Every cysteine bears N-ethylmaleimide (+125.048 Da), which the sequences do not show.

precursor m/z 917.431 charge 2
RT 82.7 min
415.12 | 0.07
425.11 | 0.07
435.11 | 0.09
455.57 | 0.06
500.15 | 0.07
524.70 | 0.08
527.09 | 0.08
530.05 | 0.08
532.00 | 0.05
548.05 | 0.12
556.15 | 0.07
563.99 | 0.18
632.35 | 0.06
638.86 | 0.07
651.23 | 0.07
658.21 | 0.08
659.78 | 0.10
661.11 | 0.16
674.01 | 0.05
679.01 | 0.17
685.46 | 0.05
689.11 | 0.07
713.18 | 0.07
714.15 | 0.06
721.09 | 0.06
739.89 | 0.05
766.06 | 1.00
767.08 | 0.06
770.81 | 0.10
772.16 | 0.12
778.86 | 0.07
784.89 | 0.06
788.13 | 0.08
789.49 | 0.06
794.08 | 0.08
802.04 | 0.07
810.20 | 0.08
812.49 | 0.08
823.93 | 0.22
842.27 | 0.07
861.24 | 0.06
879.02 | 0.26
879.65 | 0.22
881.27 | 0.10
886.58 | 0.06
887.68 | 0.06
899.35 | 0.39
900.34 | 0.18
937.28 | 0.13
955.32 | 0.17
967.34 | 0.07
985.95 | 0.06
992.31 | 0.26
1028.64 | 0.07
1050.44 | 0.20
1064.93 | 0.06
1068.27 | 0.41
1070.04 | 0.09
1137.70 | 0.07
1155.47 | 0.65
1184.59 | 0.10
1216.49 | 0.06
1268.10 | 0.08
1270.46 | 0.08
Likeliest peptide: EYGTDIYLISDEPYR, probability 99%
Explained intensity: 51%
Backbone bonds with an ion: 6 of 14
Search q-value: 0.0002
Assignments:
  435.11 y3
  548.05 b5-18
  563.99 y4
  651.23 a6
  661.11 b6-18 or y5-18
  679.01 y5 or b6
  766.06 y6
  767.08 y6 isotope
  842.27 b7
  861.24 y7-18
  879.02 y7
  937.28 b8-18
  955.32 b8
  992.31 y8
  1050.44 b9-18
  1068.27 b9
  1155.47 y9
  1270.46 b11

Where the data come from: Protease used: trypsin. Instrument and fragmentation method: Orbitrap Fusion Lumos, CID. The fragment scans are low resolution (about ±0.5 m/z).